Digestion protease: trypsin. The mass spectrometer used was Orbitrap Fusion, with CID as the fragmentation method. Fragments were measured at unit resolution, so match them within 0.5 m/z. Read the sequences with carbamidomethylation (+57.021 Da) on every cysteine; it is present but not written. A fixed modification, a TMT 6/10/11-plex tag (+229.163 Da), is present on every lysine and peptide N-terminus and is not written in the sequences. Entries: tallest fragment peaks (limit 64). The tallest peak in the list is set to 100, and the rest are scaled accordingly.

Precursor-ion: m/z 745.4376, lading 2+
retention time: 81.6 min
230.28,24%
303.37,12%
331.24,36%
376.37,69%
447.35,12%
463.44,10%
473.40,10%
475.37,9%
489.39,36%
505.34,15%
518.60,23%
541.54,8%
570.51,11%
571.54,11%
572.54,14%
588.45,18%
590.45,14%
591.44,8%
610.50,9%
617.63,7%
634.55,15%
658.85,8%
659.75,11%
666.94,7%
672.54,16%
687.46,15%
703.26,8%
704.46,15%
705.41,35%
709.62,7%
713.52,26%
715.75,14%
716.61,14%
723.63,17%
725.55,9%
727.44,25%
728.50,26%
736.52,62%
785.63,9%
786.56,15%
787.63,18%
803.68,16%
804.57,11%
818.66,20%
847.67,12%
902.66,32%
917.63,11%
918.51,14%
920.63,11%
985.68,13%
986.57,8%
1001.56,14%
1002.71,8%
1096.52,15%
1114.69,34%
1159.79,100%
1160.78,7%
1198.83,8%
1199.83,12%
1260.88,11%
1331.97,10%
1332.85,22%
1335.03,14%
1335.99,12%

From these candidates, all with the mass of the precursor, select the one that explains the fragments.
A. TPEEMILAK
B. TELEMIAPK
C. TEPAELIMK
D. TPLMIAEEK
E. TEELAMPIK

Result: D, TPLMIAEEK. b and y ion matches: 6 for A, 6 for B, 4 for C, 13 for D and 6 for E.

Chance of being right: 99%
Fragment annotation: a1 303.37; b1 331.24; y1 376.37; y6(2+) 475.37; y2 505.34; b3 541.54; y3-NH3 617.63; y3 634.55; b4 672.54; y4-H2O 687.46; y4 705.41; parent-H2O(2+) 736.52; b5 785.63; y5 818.66; b7 985.68; b7 isotope 986.57; b8 1114.69; y8 1159.79; y8 isotope 1160.78